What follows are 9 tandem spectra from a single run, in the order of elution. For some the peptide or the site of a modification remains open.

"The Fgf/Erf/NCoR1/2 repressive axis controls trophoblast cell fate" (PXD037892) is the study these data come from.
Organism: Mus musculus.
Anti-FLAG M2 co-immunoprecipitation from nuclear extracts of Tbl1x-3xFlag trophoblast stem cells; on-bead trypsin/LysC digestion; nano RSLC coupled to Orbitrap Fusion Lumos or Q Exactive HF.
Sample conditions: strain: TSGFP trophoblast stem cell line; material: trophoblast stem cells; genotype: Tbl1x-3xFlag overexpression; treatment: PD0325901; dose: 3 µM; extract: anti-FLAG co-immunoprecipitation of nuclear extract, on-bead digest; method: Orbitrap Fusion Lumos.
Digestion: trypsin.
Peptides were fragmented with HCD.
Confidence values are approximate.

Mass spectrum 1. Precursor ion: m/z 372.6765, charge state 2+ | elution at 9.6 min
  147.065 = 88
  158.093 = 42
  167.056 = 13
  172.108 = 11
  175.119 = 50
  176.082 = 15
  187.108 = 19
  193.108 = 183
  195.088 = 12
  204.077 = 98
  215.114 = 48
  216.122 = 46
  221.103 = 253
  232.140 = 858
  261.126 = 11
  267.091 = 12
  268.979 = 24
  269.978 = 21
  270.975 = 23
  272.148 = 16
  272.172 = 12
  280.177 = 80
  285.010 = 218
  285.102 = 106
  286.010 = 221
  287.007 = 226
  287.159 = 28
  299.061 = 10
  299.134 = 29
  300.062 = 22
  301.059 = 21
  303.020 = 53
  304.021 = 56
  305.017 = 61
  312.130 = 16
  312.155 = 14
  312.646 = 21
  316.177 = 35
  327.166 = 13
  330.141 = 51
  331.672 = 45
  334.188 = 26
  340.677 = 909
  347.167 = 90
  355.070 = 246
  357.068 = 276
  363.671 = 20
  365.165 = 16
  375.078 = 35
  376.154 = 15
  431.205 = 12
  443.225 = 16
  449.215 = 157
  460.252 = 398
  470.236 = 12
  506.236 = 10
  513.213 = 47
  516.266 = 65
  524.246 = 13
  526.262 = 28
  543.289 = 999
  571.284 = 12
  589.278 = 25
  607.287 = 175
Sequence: none found

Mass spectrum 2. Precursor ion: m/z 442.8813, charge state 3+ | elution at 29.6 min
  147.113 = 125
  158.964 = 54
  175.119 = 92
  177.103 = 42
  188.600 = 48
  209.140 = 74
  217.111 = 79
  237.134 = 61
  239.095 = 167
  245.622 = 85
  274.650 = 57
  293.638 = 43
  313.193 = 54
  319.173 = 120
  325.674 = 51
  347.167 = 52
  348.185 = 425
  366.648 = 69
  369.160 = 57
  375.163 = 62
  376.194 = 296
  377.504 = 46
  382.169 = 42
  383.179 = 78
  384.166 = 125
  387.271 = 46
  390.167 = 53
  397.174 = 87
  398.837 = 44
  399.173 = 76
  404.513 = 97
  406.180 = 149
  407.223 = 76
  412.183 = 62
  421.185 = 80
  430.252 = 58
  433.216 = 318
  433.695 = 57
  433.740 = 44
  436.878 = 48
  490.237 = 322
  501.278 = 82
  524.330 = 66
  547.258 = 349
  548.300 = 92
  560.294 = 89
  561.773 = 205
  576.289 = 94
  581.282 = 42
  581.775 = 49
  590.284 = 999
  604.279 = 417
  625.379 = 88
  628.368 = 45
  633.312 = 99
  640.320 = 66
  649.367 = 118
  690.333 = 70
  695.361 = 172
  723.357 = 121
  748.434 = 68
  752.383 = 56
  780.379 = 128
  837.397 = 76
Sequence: not identified

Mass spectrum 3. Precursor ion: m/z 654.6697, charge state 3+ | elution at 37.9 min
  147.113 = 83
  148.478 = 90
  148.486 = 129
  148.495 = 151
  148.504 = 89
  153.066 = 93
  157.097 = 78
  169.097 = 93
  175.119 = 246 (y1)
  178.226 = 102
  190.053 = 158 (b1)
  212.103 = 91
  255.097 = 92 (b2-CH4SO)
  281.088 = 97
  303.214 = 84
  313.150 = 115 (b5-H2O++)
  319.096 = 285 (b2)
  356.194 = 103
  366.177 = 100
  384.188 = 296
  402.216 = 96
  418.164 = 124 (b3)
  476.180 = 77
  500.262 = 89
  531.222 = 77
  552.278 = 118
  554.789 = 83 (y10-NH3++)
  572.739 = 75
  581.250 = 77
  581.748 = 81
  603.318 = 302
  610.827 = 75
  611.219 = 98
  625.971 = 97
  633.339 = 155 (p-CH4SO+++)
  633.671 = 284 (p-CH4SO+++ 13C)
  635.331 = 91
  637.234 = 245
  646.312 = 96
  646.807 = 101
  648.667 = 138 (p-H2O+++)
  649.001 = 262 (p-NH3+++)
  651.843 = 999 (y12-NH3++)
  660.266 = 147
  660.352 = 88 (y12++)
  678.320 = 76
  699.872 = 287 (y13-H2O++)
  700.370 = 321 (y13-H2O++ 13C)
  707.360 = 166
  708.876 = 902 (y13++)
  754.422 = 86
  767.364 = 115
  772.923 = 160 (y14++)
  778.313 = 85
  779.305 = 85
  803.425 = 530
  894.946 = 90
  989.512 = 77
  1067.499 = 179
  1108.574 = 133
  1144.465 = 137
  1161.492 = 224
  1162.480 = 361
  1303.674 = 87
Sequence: [Acetyl]-M[Oxidation]EVKPPPGRPQPDSGRR
Match confidence: moderate
Probable second peptide in the scan: SPM[Oxidation]QAEPPPAHPAAAASTSK [z=3] - 147.113 (y1), 531.222 (b5), 660.266 (b6), 803.425 (y9), 1108.574 (y12)

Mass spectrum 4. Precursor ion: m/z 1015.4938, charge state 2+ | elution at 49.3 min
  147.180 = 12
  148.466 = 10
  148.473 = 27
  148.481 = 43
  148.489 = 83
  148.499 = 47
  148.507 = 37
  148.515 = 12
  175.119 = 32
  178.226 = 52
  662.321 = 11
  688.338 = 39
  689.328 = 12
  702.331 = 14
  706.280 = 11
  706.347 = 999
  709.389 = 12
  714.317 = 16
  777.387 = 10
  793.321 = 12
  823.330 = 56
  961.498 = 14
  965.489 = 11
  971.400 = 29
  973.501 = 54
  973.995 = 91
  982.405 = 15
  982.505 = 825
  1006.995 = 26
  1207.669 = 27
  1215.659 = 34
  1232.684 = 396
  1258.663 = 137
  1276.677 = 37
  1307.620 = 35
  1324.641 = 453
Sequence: unidentified

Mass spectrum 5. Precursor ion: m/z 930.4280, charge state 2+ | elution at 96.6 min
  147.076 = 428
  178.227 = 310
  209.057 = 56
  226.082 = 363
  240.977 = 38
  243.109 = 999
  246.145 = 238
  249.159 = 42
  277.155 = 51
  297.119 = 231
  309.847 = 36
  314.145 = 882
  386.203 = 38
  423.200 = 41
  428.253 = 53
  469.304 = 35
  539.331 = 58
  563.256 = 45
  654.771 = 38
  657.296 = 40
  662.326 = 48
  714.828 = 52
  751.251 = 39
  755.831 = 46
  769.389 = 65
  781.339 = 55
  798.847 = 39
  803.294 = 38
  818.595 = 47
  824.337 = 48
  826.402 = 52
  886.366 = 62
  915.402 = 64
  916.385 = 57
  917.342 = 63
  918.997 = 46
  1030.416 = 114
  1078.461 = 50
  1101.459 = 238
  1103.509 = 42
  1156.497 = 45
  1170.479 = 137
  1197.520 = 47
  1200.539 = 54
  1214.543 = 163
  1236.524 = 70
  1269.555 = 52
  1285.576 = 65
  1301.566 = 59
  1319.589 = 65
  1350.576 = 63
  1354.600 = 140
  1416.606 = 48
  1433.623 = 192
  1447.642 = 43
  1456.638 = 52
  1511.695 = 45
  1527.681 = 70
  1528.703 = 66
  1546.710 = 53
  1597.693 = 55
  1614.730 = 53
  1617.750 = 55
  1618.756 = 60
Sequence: not identified

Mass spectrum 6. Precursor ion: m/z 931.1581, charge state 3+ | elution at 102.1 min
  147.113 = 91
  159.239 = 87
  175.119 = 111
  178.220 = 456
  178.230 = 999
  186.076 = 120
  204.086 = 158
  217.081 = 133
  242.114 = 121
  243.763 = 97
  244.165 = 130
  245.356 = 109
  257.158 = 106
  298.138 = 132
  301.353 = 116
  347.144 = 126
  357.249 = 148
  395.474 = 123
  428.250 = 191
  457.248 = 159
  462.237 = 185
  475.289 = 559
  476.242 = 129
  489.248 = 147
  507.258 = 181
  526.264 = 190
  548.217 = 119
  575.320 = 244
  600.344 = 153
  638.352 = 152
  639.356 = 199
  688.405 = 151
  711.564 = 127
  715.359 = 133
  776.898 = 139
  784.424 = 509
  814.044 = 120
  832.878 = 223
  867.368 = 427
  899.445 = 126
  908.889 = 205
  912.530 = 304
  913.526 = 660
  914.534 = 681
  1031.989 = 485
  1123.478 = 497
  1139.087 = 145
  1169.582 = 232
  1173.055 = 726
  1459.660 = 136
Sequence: not identified

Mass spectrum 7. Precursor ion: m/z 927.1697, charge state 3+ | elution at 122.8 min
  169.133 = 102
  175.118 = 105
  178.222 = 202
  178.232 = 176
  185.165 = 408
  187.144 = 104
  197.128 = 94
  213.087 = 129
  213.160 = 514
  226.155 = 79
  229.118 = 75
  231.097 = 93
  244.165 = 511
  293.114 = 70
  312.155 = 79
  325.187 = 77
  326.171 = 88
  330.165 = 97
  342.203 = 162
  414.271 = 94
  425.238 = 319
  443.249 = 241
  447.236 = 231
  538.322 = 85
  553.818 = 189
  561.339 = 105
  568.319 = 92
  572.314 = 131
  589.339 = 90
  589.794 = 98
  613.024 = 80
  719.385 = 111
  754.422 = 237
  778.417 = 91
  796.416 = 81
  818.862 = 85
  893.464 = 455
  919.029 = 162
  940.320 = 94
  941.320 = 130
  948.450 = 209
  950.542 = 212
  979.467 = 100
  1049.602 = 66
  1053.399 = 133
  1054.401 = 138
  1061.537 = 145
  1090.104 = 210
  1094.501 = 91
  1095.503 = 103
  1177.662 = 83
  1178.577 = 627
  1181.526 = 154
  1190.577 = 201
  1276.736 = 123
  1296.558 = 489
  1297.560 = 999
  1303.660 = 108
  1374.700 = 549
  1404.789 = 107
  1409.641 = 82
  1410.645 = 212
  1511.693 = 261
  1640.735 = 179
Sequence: unknown

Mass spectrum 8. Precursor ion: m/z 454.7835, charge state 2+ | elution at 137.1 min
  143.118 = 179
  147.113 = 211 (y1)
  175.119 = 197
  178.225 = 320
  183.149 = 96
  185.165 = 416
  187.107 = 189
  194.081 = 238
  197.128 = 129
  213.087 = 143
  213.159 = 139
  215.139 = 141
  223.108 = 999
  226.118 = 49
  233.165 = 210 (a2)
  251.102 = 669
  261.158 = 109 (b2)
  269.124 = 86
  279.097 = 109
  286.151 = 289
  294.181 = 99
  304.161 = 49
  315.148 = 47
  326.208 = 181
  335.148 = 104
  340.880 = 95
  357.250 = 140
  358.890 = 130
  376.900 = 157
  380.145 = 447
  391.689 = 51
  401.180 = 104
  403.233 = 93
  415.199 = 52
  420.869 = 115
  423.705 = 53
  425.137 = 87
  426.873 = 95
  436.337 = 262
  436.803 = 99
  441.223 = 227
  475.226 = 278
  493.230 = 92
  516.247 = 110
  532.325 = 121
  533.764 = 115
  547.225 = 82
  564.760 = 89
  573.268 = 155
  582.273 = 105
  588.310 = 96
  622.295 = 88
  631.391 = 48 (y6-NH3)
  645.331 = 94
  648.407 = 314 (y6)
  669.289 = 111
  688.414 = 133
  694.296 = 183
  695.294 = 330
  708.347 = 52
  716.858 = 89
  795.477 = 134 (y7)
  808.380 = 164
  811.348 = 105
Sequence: IFALAFVK
Match confidence: low

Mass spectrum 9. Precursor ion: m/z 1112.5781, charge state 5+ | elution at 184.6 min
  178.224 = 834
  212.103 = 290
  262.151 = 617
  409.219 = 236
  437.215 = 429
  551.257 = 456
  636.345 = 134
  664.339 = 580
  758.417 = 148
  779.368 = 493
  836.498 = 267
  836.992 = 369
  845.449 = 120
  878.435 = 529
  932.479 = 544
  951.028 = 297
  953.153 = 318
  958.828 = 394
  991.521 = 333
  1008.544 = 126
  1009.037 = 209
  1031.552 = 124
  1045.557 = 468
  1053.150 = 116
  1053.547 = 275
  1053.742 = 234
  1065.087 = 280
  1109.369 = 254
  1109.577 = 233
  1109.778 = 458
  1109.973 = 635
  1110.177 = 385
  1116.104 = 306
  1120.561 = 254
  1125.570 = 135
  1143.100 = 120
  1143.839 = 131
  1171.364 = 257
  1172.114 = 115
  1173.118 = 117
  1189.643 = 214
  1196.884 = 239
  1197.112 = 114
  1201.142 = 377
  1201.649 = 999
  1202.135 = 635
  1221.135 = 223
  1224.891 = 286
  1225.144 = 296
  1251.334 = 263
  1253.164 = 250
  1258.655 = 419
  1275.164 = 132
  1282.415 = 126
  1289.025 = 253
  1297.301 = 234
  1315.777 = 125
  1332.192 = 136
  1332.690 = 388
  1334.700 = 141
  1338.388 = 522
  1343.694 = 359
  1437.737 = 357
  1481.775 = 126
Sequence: none found